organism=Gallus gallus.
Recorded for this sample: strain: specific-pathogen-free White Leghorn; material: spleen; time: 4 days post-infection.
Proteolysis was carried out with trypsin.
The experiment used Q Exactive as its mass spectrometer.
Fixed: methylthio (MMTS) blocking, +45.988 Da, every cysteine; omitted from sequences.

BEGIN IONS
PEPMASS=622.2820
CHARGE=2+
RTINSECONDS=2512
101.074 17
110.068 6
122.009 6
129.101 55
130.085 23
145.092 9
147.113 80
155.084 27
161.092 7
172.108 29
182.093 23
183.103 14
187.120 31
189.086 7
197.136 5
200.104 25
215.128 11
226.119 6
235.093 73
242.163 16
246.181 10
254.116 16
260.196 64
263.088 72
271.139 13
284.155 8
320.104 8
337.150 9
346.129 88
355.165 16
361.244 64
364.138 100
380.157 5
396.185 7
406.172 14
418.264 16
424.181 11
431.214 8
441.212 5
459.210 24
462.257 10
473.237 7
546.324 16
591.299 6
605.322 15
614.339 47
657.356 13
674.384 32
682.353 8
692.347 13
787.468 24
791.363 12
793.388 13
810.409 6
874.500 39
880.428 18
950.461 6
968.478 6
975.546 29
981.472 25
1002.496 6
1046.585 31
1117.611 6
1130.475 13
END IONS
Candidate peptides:
  LCTSTTESEVK | high, 99%
PTMs: only the fixed ones; Formula: C49H86N12O21S2; Precursor mass error: +1.8 ppm; Bonds covered: 9 of 10; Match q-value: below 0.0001; Residues whose order the peaks leave open: S8-E9
Peak identities:
y1-NH3: 130.09
y1: 147.11
a2: 235.09
y2: 246.18
b2: 263.09
b3-H2O: 346.13
b3: 364.14
y4: 462.26
y5: 591.30
y6: 692.35
y7: 793.39
y8: 880.43
y9: 981.47
y10: 1130.48